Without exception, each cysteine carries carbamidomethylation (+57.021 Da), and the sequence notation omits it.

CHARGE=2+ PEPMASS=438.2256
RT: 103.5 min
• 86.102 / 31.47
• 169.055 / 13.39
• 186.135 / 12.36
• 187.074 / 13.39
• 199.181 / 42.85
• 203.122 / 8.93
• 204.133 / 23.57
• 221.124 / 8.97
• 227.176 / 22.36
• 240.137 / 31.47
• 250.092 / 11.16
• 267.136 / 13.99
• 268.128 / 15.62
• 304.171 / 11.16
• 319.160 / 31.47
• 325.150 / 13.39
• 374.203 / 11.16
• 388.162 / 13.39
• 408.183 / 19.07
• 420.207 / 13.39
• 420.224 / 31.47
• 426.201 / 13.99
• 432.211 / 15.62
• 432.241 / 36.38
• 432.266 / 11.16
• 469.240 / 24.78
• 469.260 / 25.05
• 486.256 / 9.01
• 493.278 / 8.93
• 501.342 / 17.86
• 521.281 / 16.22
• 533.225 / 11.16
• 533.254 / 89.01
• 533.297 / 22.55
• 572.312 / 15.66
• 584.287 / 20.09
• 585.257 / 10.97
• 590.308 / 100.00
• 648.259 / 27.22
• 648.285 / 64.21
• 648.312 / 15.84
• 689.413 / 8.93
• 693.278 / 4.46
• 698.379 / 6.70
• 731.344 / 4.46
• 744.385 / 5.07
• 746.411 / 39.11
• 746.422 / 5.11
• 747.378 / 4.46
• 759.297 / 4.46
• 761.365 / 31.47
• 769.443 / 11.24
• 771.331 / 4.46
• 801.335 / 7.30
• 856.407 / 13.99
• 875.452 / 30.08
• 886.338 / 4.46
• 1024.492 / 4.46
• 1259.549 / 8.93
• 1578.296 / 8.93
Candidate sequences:
1) EGVGTIN[Deamidated]GK - 0.99
PTMs: deamidation on N7; Precursor error: -3.4 ppm; Explained intensity: 28%; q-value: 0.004; Protein's organism: Helicobacter pylori; Precursor neutral mass: 874.437 Da
Fragment ions:
187.07,b2
204.13,y2
268.13,b3-18
319.16,y3
325.15,b4-18
426.20,b5-18
432.24,y4
533.30,y5
572.31,y6-18
590.31,y6
746.41,y8

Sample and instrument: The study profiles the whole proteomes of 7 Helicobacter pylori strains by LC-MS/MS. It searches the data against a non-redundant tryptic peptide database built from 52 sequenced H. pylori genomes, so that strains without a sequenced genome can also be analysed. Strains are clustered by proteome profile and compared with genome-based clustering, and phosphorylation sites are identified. Bacterial cell lysates digested with trypsin, with phosphopeptide analysis; LC-MS/MS on Q Exactive and TripleTOF 5600 instruments. Recorded for this sample: organism: Helicobacter pylori. The protein sample was treated with trypsin for digestion.